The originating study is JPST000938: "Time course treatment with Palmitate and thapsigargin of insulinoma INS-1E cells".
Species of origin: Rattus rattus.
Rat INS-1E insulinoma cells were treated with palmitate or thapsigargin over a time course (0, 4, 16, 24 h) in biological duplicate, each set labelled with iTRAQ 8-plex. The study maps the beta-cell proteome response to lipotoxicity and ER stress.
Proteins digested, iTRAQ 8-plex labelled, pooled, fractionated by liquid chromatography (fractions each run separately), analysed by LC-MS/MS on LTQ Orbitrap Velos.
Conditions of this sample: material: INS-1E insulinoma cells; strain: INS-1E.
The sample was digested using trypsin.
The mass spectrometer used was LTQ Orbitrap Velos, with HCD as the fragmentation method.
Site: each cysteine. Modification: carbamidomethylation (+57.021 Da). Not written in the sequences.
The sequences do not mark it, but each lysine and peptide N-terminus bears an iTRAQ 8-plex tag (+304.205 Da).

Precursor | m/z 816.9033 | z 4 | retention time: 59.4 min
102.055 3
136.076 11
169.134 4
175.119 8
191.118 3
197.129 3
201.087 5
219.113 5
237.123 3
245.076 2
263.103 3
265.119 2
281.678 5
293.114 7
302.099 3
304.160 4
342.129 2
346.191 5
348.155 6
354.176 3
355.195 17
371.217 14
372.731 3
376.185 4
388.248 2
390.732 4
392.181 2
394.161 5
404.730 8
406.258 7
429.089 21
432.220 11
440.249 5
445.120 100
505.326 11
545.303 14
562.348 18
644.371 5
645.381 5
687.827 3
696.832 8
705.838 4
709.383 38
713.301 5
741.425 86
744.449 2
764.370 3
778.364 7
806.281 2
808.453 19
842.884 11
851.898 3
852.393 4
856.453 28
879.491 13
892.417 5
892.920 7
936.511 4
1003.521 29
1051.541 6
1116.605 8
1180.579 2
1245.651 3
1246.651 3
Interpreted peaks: 175.119: y1, 304.160: y2, 432.220: y3, 545.303: y4, 644.371: y5, 741.425: y6, 371.217: y6 2+, 856.453: y7, 1003.521: y8, 1116.605: y9, 1245.651: y10, 406.258: b1, 505.326: b2, 562.348: b3, 709.383: b4, 808.453: b5, 879.491: b6, 936.511: b7, 1051.541: b8, 1180.579: b9, 645.381: b4-CH4SO, 744.449: b5-CH4SO, 169.134: int PV-CO, 191.118: int FA-CO, 197.129: int PV, 201.087: int AE, 219.113: int FA, 237.123: int TY-CO, 245.076: int DE, 263.103: int FD, 265.119: int TY, 293.114: int YE, 302.099: int GDE, 348.155: int FAE, 376.185: int EVF, 392.181: int YEV, 394.161: int ETY, 102.055: immonium E, 136.076: immonium Y, 1246.651: y10 isotope
Hits:
1. TVGM(ox)VAGDEETYEVFAELFDPVIQER | 99%
Modifications: oxidation on M4
Monoisotopic mass: 3263.5851 Da
Precursor error: -0.3 ppm
Intensity explained: 63%
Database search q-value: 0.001
Protein: Creatine kinase U-type, mitochondrial (Ckmt1, P25809)
Protein positions: 105-130
Measured neutral mass: 3263.584 Da
Order taken from the database: E10-A16